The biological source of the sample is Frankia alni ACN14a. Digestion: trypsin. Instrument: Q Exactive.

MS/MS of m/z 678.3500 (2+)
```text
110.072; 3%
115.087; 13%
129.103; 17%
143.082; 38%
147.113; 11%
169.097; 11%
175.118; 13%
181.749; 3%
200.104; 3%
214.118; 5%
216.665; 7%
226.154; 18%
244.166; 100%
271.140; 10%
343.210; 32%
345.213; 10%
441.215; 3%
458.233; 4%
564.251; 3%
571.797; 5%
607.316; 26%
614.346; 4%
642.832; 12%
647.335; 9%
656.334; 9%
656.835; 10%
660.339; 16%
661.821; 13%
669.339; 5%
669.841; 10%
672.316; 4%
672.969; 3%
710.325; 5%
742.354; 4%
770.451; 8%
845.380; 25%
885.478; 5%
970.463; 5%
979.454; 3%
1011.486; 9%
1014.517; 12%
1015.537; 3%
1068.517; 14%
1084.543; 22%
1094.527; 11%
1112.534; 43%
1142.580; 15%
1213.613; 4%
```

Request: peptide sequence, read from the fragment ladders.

Precursor at m/z 678.3500 and 2+, hence neutral mass 1354.685 Da.

Starting from water plus a proton (19.018), the y series reads from the C-terminus:
y1 147.113: +128.095 = K
y2 244.166: +97.053 = P
y3 345.213: +101.047 = T
y 614.346: +269.133 = a gap that this step does not resolve
y 770.451: +156.105 = R
y 885.478: +115.027 = D
y 1014.517: +129.039 = E
y 1142.580: +128.063 = a gap, perhaps Q, or A + G
y 1213.613: +71.033 = A
Gap between the last y ion and the whole peptide (MH+): 142.08 = possibly A + A

Beginning at a proton (1.007), read the b ions from the N-terminus:
b2 143.082: +142.075 = possibly A + A
b3 214.118: +71.036 = A
b4 271.140: +57.022 = G
b 742.354: +471.214 = a gap that this step does not resolve
b 1011.486: +269.132 = a gap that this step does not resolve
b 1112.534: +101.048 = T
From the final b ion to the whole peptide (MH+ minus water): 225.15 = a gap, perhaps K + P

From b 271.140, y 1014.517 and the neutral mass: 71.04 = A

What the steps support is <142.075>AGAEDR<269.132>TPK; they leave the rest open.

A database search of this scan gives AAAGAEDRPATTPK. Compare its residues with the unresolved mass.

AA accounts for the 142.075 gap (calc. 142.074).
PAT accounts for the 269.132 gap (calc. 269.138).
The whole peptide comes to 1354.684 Da, against 1354.685 measured.

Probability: 99%
Fragment assignments:
ion	m/z
y1	147.113
y2	244.166
y3	345.213
y6	614.346
y7	770.451
y8	885.478
y9	1014.517
y11	1142.580
y11^2+	571.797
y12	1213.613
y12^2+	607.316
y13^2+	642.832
b2	143.082
b3	214.118
b4	271.140
b8	742.354
b11	1011.486
b12	1112.534
y1-H2O	129.103
y2-H2O	226.154
b12-H2O	1094.527
a2	115.087
a12	1084.543
prec-H2O^2+	669.339
prec-NH3^2+	669.841
int PA	169.097
int AAG	200.104